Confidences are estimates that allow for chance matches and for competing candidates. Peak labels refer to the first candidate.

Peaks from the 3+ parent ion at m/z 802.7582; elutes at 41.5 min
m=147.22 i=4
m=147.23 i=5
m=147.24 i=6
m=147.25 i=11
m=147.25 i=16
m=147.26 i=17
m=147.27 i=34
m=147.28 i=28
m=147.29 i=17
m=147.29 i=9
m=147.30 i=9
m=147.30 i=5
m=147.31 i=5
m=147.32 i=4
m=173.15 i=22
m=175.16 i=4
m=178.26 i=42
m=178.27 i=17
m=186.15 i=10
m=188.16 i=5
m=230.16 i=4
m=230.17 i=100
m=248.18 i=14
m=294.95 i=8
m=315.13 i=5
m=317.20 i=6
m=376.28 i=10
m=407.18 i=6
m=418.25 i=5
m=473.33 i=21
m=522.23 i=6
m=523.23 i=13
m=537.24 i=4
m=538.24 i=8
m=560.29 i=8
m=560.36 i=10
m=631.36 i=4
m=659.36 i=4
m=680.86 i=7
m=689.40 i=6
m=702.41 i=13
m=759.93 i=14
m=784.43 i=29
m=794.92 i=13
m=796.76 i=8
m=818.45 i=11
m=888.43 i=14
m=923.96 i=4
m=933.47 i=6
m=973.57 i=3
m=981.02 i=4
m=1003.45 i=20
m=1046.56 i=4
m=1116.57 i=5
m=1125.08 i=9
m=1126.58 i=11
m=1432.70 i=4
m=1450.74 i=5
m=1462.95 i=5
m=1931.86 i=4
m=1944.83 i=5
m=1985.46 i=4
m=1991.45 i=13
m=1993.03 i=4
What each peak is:
m/z 230.17: whole tag
m/z 317.20: b1+
m/z 376.28: y1+
m/z 418.25: a2+
m/z 473.33: y2+
m/z 560.29: b3+
m/z 560.36: y3+
m/z 631.36: a4+
m/z 659.36: b4+
m/z 680.86: b8++
m/z 689.40: y4+
m/z 702.41: y8++
m/z 759.93: y9++
m/z 794.92: b10++
m/z 796.76: parent-H2O+++
m/z 818.45: y5+
m/z 888.43: b6+
m/z 923.96: b12++
m/z 933.47: y6+
m/z 981.02: y13++
m/z 1003.45: b7+
m/z 1046.56: y7+
Top candidate: (+229.16)-SENVNDDK(+229.16)LDEESPK(+229.16)
Match probability: 99%
PTMs: a TMT 6/10/11-plex tag on the N-terminus, a TMT 6/10/11-plex tag on K8 and a TMT 6/10/11-plex tag on K15; Chemical formula: C93[13C]12H171N22[15N]3O38; Share of listed intensity explained: 40%; Cleavages seen: 13 of 14; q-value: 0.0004; Measured neutral mass: 2405.253 Da

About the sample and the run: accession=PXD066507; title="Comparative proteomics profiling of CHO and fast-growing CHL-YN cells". The sample material stems from Cricetulus griseus. Conditions of this sample: tmt channels: CHO-K1-IgG cells, CHL-YN-IgG cells, lung tissue (triplicates); fraction: 23. The peptides come from proteins digested with trypsin. Which instrument and fragmentation? Orbitrap Fusion Lumos and HCD.